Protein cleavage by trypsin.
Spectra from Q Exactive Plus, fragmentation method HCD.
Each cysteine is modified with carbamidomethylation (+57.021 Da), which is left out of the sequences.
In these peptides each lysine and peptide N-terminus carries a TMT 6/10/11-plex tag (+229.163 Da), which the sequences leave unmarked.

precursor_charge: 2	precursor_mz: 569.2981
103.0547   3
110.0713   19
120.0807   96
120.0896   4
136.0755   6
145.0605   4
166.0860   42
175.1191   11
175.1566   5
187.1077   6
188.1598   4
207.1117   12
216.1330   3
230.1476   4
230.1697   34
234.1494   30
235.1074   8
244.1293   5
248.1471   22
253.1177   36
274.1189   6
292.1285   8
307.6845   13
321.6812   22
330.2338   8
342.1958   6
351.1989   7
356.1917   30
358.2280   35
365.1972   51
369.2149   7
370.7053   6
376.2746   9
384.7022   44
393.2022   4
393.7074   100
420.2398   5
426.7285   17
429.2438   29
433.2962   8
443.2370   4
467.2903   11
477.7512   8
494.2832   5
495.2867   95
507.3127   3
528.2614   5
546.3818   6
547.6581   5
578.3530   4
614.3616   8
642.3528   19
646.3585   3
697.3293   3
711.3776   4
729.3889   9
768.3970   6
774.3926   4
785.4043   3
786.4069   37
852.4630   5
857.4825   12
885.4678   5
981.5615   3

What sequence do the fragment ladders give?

With m/z 569.2981 and charge 2+, the precursor has a neutral mass of 1136.582 Da.

b ions, from the N-terminus, starting at a proton (1.007):
b1 358.2280: +357.2207 = Q with the terminal +229.16
b2 495.2867: +137.0587 = H
b3 642.3528: +147.0661 = F
b4 729.3889: +87.0361 = S
b5 786.4069: +57.0180 = G
b6 885.4678: +99.0609 = V
The last b ion falls 234.11 short of MH+ minus water, which corresponds to a gap (could be A + Y, or F + S, or H + P, in either order)

These singly charged ions give only part of the sequence: QHFSGV[234.11 Da].

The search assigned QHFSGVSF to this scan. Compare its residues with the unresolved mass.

234.11 = SF (calculated 234.100)
Total: 1136.582 Da calculated, 1136.582 Da from the precursor.

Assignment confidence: 99%
Fragment annotation: 393.71: b5^2, 120.08: imm F, 495.29: b2, 365.20: b4^2, 384.70: b5-H2O^2, 166.09: y1, 786.41: b5, 253.12: y2, 358.23: b1, 230.17: tag ion, 356.19: b4-H2O^2, 110.07: imm H, 642.35: b3, 857.48: a6, 467.29: a2, 729.39: b4, 235.11: y2-H2O, 330.23: a1, 292.13: internal-FSG, 477.75: b7-H2O^2, 614.36: a3, 187.11: internal-VS, 274.12: internal-FSG-H2O, 768.40: b5-H2O, 244.13: internal-SGV, 885.47: b6, 443.24: b6^2, 145.06: internal-SG, 711.38: b4-H2O